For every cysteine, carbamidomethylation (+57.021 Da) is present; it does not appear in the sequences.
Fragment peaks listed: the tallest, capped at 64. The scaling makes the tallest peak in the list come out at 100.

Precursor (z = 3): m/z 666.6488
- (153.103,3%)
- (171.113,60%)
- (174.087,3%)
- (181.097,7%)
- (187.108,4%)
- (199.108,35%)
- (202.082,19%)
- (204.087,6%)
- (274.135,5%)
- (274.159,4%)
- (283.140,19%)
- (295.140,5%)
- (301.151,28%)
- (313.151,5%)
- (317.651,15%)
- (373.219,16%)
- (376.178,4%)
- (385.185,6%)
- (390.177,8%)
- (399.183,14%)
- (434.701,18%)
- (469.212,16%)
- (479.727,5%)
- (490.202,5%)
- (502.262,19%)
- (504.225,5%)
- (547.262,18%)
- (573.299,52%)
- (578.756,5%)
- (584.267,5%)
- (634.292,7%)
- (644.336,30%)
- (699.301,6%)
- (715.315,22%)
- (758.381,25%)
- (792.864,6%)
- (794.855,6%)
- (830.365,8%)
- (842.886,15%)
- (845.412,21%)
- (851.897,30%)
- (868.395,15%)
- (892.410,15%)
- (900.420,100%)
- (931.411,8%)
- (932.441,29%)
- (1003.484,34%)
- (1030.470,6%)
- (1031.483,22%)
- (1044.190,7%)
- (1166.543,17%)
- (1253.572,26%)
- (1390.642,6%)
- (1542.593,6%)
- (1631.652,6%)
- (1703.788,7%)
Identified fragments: 373.219 y3, 502.262 y4, 573.299 y5, 644.336 y6, 758.381 y7, 845.412 y8, 932.441 y9, 1003.484 y10, 1166.543 y11, 1253.572 y12, 1390.642 y13, 851.897 y16 2+, 900.420 y17 2+, 199.108 b2, 794.855 y15-NH3 2+, 842.886 y16-H2O 2+, 181.097 b2-H2O, 171.113 a2, 174.087 internal-SN-CO, 202.082 internal-SN, 295.140 internal-PSQ-H2O, 313.151 internal-PSQ, 547.262 internal-PPSQH, 634.292 internal-PPSQHS
Proposed sequence: PTPPSQHSYASSNAAERTP
Confidence: high, 99%
Mods: none
Mass error: +0.3 ppm
Explained intensity: 65%
Source protein: Neurogenic locus notch homolog protein 2 (Notch2, O35516)
Protein's organism: Mus musculus
Observed mass: 1996.925 Da

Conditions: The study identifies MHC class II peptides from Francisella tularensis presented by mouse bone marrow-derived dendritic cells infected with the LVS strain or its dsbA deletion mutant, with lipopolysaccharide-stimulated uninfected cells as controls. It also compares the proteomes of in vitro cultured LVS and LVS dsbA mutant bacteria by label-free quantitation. There was no protease digestion in this experiment. Mass spectrometer used: Q Exactive.